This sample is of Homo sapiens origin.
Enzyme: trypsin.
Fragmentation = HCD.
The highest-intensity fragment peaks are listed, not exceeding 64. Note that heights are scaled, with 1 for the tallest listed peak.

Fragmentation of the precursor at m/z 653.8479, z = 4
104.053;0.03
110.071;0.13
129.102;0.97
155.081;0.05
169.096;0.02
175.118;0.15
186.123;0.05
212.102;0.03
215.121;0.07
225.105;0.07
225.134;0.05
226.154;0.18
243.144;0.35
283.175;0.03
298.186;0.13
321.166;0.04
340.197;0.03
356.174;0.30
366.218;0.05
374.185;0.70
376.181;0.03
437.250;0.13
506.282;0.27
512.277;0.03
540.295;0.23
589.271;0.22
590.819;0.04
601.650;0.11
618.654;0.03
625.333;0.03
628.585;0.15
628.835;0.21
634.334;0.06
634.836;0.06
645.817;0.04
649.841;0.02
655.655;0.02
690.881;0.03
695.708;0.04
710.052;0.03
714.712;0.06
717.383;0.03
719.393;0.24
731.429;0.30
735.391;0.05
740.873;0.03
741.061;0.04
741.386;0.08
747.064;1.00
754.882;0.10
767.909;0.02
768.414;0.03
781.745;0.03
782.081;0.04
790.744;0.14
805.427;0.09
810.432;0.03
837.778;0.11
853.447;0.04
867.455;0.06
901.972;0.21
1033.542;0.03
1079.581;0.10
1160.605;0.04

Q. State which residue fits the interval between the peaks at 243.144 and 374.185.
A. The gap equals 131.041 and corresponds to methionine (M), which has a residue mass of 131.040.

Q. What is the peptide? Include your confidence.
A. GGKMPGGPKPGGGPGLSTPGGHPKPPHR
Certainty: 0.99

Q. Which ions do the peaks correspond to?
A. 104.053 -> immonium M, 110.071 -> immonium H, 155.081 -> int. PG, 175.118 -> y1, 186.123 -> int. GK, 212.102 -> int. PGG, 225.134 -> b3-H2O, 226.154 -> int. PK, 243.144 -> b3, 283.175 -> int. GPK, 340.197 -> int. GGPK, 356.174 -> b4-H2O, 366.218 -> y6²⁺, 374.185 -> b4, 437.250 -> int. PGGPK, 506.282 -> y4, 512.277 -> y15³⁺, 540.295 -> y10²⁺, 590.819 -> y11²⁺, 601.650 -> y19³⁺, 625.333 -> y12-H2O²⁺, 634.334 -> y12²⁺, 634.836 -> y12²⁺ isotope, 690.881 -> y13²⁺, 695.708 -> y22³⁺, 714.712 -> y23³⁺, 719.393 -> y14²⁺, 731.429 -> y6, 747.064 -> y24³⁺, 767.909 -> y15²⁺, 768.414 -> y15²⁺ isotope, 790.744 -> y25³⁺, 810.432 -> b9, 853.447 -> y18²⁺, 901.972 -> y19²⁺, 1079.581 -> y10

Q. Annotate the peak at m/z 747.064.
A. m/z 747.064 is due to y24³⁺, that is, the last 24 residues (PGGPKPGGGPGLSTPGGHPKPPHR), charge 3+.

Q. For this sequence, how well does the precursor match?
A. The m/z should be 653.8461 in theory, so the error is +2.7 ppm.

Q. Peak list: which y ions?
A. y1, y4, y6, y10, y11, y12, y13, y14, y15, y18, y19, y22, y23, y24 and y25.